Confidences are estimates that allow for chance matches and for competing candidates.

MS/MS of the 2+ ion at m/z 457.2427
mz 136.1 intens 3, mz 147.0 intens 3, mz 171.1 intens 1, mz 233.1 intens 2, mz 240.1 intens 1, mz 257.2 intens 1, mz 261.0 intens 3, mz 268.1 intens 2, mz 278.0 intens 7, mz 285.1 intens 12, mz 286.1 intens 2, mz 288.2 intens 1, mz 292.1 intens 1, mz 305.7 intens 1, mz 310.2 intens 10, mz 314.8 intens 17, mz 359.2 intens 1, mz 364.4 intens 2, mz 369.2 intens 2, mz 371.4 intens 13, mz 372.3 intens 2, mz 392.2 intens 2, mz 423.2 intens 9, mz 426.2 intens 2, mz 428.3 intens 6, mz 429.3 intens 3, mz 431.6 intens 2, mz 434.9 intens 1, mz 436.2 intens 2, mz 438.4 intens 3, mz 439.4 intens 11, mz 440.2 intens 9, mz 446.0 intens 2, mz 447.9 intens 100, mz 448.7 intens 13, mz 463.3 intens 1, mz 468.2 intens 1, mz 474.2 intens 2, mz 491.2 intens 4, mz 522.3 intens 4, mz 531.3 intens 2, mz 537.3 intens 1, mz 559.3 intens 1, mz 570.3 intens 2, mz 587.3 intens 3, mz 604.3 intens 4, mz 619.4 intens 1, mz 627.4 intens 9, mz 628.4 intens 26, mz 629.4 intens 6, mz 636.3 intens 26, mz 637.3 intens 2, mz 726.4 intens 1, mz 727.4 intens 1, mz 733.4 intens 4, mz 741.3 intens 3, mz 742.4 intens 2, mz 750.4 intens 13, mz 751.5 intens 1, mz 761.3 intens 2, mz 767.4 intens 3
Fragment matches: {"147.0": "y1 +K", "310.2": "y2 +Y", "423.2": "y3 +I", "522.3": "y4 +V", "636.3": "y5 +N", "750.4": "y6 +N", "278.0": "b2 +YN", "392.2": "b3 +N", "491.2": "b4 +V", "604.3": "b5 +I", "767.4": "b6 +Y", "733.4": "y6-NH3", "261.0": "b2-NH3", "474.2": "b4-NH3", "587.3": "b5-NH3", "447.9": "prec-H2O++", "637.3": "y5 isotope", "751.5": "y6 isotope"}
Ranking:
#1 YNNVIYK [very strong]
Modified residues: none
Precursor error: +0.4 ppm
Backbone bonds with an ion: 6 of 6
Residues the ladder does not order: none

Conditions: Protein cleavage by trypsin. Run on LTQ Orbitrap Velos, fragmented with CID. Fragments were measured at unit resolution, so match them within 0.5 m/z.